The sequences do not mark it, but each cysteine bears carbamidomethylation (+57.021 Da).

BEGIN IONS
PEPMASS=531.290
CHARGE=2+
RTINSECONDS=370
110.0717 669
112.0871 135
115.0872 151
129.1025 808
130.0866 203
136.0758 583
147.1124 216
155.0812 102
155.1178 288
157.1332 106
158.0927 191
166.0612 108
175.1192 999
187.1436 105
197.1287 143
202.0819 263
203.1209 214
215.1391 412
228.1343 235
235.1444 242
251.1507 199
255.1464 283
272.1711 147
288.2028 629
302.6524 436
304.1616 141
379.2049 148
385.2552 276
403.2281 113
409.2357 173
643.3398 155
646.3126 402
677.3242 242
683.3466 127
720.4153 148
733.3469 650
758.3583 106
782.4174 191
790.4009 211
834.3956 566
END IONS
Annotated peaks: 175.1192 (y1), 136.0758 (imm Y), 255.1464 (y2-NH3), 385.2552 (y3), 235.1444 (a2), 677.3242 (b5), 790.4009 (b6), 782.4174 (y6-NH3), 158.0927 (y1-NH3), 643.3398 (y5), 272.1711 (y2), 112.0871 (imm R-NH3)
Rank 1: YVREELPR
Probability: 98%
Mods: none
Chemical formula: C47H76N14O14
Matched intensity: 32%
Species: Brachypodium distachyon
Measured neutral mass: 1060.565 Da

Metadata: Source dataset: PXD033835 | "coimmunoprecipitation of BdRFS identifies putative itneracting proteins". Taxon: Brachypodium distachyon. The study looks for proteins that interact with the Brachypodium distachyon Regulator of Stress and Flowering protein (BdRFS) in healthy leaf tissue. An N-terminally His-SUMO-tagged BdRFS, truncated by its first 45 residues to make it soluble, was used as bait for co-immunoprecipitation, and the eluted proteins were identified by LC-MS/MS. Co-IP eluates run briefly on 12.5% SDS-PAGE, excised as single band, reduced, alkylated, in-gel trypsin digested; nanoLC on C18 PepMap 25 cm, 30 min gradient; Q Exactive HF-X top-15 DDA with HCD. Sample details: material: leaf; health: healthy; extract: co-immunoprecipitation eluate, in-gel trypsin digest. Protein cleavage by trypsin. The peptide ions were fragmented by HCD.